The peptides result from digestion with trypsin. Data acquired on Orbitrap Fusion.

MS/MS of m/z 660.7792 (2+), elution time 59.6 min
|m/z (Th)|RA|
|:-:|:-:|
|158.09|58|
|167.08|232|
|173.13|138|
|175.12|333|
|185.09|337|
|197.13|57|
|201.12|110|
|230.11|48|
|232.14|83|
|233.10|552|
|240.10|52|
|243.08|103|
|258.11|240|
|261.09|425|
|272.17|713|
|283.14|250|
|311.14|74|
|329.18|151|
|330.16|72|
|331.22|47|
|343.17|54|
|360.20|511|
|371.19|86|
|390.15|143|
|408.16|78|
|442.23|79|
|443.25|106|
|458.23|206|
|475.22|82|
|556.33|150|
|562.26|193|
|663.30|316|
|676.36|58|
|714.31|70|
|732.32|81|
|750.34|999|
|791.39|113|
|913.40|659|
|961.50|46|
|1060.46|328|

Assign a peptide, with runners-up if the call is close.
EMFYSTSDQGR
P(correct): 99%
Lower-ranked matches: none close

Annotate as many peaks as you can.
- 158.09: y1-NH3
- 175.12: y1
- 232.14: y2
- 233.10: a2
- 243.08: b2-H2O
- 261.09: b2
- 283.14: int. FY-CO
- 311.14: int. FY
- 343.17: y3-NH3
- 360.20: y3
- 390.15: b3-H2O
- 408.16: b3
- 475.22: y4
- 562.26: y5
- 663.30: y6
- 732.32: y7-H2O
- 750.34: y7
- 913.40: y8
- 1060.46: y9

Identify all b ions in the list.
b2 and b3.

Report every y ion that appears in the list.
y1, y2, y3, y4, y5, y6, y7, y8 and y9.